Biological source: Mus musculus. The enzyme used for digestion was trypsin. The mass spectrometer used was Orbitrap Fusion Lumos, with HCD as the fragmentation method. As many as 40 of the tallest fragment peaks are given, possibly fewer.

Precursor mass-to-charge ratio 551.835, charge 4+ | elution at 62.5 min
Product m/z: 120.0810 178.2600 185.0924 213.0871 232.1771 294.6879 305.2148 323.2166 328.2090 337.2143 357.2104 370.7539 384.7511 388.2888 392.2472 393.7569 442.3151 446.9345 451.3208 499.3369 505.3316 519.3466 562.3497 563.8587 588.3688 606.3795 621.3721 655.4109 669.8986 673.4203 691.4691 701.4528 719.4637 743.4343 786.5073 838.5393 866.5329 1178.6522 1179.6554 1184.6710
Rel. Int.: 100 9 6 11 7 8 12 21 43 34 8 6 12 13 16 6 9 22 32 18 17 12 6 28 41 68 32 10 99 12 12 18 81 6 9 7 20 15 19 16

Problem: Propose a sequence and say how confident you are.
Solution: [+304.2071]-SITLFPDENK[+304.2071]K[+304.2071] (prob. 99%)

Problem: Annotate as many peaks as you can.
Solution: {"120.0810": "imm. F", "185.0924": "internal PD-CO", "213.0871": "internal PD", "305.2148": "whole tag", "392.2472": "b1", "442.3151": "y2++", "446.9345": "y6+++", "451.3208": "y1", "499.3369": "y3++", "505.3316": "b2", "563.8587": "y4++", "588.3688": "b3-H2O", "606.3795": "b3", "621.3721": "y5++", "669.8986": "y6++", "691.4691": "a4", "701.4528": "b4-H2O", "719.4637": "b4", "743.4343": "y7++", "838.5393": "a5", "866.5329": "b5"}

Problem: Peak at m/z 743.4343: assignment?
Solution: That peak, m/z 743.4343, is y7++: the last 7 residues (FPDENKK), charge 2+.

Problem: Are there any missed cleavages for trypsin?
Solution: Missed after K10; count 1.

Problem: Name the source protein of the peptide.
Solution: Ryanodine receptor 2 (Ryr2, E9Q401), residues 1736 to 1746.